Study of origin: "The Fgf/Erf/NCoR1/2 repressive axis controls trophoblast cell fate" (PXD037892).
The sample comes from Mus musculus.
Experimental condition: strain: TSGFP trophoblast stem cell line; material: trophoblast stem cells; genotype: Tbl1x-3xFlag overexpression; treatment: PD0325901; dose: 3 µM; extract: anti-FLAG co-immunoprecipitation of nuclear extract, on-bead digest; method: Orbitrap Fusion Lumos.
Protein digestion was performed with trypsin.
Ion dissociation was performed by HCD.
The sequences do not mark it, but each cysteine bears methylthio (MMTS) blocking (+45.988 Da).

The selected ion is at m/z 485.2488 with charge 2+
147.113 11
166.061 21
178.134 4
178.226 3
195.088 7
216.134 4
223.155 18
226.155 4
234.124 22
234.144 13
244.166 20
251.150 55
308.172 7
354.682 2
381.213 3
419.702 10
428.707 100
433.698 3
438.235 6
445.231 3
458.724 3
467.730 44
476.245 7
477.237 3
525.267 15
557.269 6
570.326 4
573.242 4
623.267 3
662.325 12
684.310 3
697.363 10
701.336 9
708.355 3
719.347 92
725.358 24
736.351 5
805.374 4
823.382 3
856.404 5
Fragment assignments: 147.11 [y1 +K], 234.14 [y2 +S], 381.21 [y3 +F], 438.24 [y4 +G], 525.27 [y5 +S], 662.33 [y6 +H], 719.35 [y7 +G], 856.40 [y8 +H], 428.71 [y8++], 251.15 [b2 +LH], 308.17 [b3 +G], 445.23 [b4 +H], 736.35 [b7 +SGF], 823.38 [b8 +S], 216.13 [y2-H2O], 701.34 [y7-H2O], 419.70 [y8-H2O++], 805.37 [b8-H2O], 223.16 [a2], 708.36 [a7], 476.25 [p-H2O++], 195.09 [internal HG]
Hits:
1. LHGHSGFSK, probability 0.99
Calculated mass: 968.4828 Da; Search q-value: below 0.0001; Organism: Mus musculus; Neutral mass: 968.483 Da; Order not shown by the fragments: none